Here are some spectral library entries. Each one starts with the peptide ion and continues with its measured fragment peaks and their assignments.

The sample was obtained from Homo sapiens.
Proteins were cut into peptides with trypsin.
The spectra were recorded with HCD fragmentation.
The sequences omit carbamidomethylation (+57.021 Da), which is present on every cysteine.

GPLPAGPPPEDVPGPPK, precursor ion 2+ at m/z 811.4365
120.081  218;
127.087  559 a2;
129.102  372 y1-H2O;
130.086  132 y1-NH3;
136.076  368;
141.102  216 int PA-CO;
147.113  206 y1;
155.081  999 b2;
167.082  79;
169.097  242 int PA;
169.133  76 int VP-CO;
173.128  122;
175.119  211;
185.092  86;
187.144  109;
197.128  117 int VP;
201.124  155;
212.103  78;
215.140  56;
224.103  269;
226.119  364 int PAG;
227.102  81 int PE;
229.117  81;
230.114  86;
240.171  99 a3;
244.166  84 y2;
250.155  175 b3-H2O;
252.134  133 int GPP;
268.165  194 b3;
283.140  106;
298.140  95;
309.192  163;
323.172  101 int PAGP;
327.129  78;
337.186  137;
341.219  227 y3;
365.218  49 b4;
380.193  80;
398.241  85 y4;
408.258  101 a5;
436.254  119 b5;
453.343  95;
465.284  340 a6;
493.276  285 b6;
495.293  942 y5;
516.774  84 y10++;
536.237  96 int PPPED;
565.302  164 y11++;
594.363  340 y6;
677.854  250 y14++;
716.334  184;
761.343  116;
860.414  191;
896.474  74;
902.443  91;
935.486  349 y9;
936.474  98;
1032.538  654 y10;
1065.521  209;
1129.592  709 y11;
1178.592  118;
1186.615  450 y12;
1257.642  193 y13;
1354.699  321 y14
Match probability: 0.99

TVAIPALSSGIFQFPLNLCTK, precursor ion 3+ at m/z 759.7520
157.134  98;
165.102  50;
169.097  223 int PA;
173.129  616 a2;
183.150  75 int IP-CO;
185.165  73;
198.149  34;
201.124  757 b2;
211.144  61 int IP;
213.160  66;
241.082  51;
248.163  51 y2;
254.150  34 b3-H2O;
258.109  36;
272.161  999 b3;
276.134  187 int FQ;
282.181  171 int AIP;
325.187  119 int PLN;
345.178  38 int LSSG;
351.204  48;
354.203  93;
357.250  112 a4;
369.214  101 int PALS;
372.141  41;
385.245  114 b4;
408.191  200 y3;
423.235  78 y7++;
429.161  106;
438.282  48;
477.249  37;
483.244  91;
495.258  68;
513.267  99 int PALSSG;
521.276  120 y4;
553.341  53;
572.379  42;
598.369  90;
608.340  50;
626.352  139;
635.319  181 y5;
708.291  47;
745.423  35;
748.402  96 y6;
773.424  72;
823.318  75;
825.458  43;
827.449  35 y7-H2O;
828.435  55 y7-NH3;
845.455  991 y7;
879.499  44 b10-H2O;
897.504  63 b10;
901.479  117;
922.387  97;
946.544  36;
992.526  382 y8;
1010.585  38 b11;
1015.583  35;
1016.580  37;
1048.551  61;
1103.557  109 y9-NH3;
1120.585  89 y9;
1267.653  182 y10;
1437.760  41 y12;
1611.817  48 y14
Match probability: 0.99

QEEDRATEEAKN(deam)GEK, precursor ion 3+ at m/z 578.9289
129.102  134 y1-H2O;
130.086  54 y1-NH3;
147.113  77 y1;
195.077  13;
212.103  17;
213.087  14;
230.114  16 a2;
240.099  12 b2-H2O;
241.082  52 b2-NH3;
258.109  11 b2;
324.171  56 y6++;
333.177  190 y3;
369.222  10;
379.687  12 y7-H2O++;
407.175  18 b7-NH3++;
448.204  59 y4;
454.489  10;
520.862  11;
530.229  14;
530.565  22;
536.227  16;
550.663  11;
555.248  16;
561.250  18;
566.921  97;
567.254  155;
570.111  14;
572.927  668 p-H2O+++;
573.259  999 p-NH3+++;
576.298  32 y5;
617.304  12 y11++;
617.811  20;
635.289  17 b11-H2O++;
641.246  14 b5-NH3;
647.338  44 y6;
674.814  19 y12++;
675.309  20;
683.797  21;
684.295  45;
684.786  16;
692.804  48 b12-H2O++;
693.296  101 b12-NH3++;
701.806  21 b12++;
712.286  21 b6-NH3;
739.338  106 y13++;
771.832  13;
776.375  20 y7;
785.837  55 b14-H2O++;
786.826  44;
794.836  16 b14++;
795.334  65;
803.860  42 y14++;
804.361  67 y14++ isotope;
813.338  15 b7-NH3;
859.382  21;
942.385  23 b8-NH3;
1071.427  63 b9-NH3;
1142.460  43 b10-NH3;
1159.484  14 b10;
1439.996  15
Match probability: 0.99